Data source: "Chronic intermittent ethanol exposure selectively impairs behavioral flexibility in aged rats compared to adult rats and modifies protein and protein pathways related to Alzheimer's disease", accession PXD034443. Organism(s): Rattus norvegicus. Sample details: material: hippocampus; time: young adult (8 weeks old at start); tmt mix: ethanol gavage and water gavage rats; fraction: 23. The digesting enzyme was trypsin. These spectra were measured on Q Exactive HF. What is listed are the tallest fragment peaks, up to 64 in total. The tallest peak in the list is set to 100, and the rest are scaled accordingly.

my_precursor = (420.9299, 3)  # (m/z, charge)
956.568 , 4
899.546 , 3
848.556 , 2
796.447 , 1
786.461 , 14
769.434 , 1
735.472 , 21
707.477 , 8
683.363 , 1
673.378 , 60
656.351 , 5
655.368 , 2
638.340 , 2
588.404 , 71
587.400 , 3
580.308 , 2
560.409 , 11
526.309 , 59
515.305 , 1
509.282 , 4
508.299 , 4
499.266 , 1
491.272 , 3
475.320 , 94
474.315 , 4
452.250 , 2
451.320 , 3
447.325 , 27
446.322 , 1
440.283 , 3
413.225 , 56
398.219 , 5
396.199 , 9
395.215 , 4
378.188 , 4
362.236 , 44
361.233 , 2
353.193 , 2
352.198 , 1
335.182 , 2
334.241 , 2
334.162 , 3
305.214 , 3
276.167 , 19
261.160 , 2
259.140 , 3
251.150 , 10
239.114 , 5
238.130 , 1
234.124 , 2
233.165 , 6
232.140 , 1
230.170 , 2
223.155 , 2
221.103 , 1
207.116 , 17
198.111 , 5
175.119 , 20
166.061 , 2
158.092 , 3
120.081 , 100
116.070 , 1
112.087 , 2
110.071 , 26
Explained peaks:
- y1, 175.119
- y2, 276.167
- y3, 413.225
- y3 2+, 207.116
- y4, 526.309
- y5, 673.378
- y6, 786.461
- y7, 899.546
- b1, 362.236
- b2, 475.320
- b3, 588.404
- b4, 735.472
- b5, 848.556
- y1-NH3, 158.092
- y2-NH3, 259.140
- y3-H2O, 395.215
- y3-NH3, 396.199
- y3-H2O 2+, 198.111
- y4-H2O, 508.299
- y4-NH3, 509.282
- y5-H2O, 655.368
- y5-NH3, 656.351
- y6-NH3, 769.434
- a1, 334.241
- a2, 447.325
- a3, 560.409
- a4, 707.477
- int(HT-H2O), 221.103
- int(LH-CO), 223.155
- int(LF-CO), 233.165
- int(HT), 239.114
- int(LH), 251.150
- int(LF), 261.160
- int(LHT), 352.198
- int(FLH), 398.219
- int(FLHT), 499.266
- imm. H, 110.071
- imm. R-NH3, 112.087
- imm. F, 120.081
- whole tag, 305.214
What it could be:
  [TMTpro]-GLLFLHTR, very strong
Modified residues: a TMTpro tag on the N-terminus | Monoisotopic mass: 1259.7675 Da | Explained intensity: 93% | Cleavages seen: 7 of 7 | Observed mass: 1259.768 Da